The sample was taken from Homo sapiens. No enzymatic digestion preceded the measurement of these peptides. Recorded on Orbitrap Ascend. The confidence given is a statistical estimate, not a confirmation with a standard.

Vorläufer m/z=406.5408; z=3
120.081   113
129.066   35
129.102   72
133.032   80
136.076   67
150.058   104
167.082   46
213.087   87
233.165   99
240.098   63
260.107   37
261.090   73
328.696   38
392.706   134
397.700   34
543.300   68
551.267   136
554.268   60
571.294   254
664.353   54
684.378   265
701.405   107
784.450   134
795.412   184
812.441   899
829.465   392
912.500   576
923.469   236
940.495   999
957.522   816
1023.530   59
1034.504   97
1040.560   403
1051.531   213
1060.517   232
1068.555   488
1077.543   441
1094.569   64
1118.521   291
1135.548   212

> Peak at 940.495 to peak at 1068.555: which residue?
Observed difference: 128.060. Matching residue: glutamine (Q). Residue mass: 128.059.

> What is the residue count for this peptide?
The peptide is 9 residues long.

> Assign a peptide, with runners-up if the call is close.
#1 REREIQQQM [99%]

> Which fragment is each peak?
b7 940.495, b6 812.441, a7 912.500, b8 1068.555, a8 1040.560, b5 684.378, b4 571.294, b7-NH3 923.469, b8-NH3 1051.531, b6-NH3 795.412, y1 150.058, y2-NH3 261.090, a4 543.300, b4-NH3 554.268, y2-H2O 260.107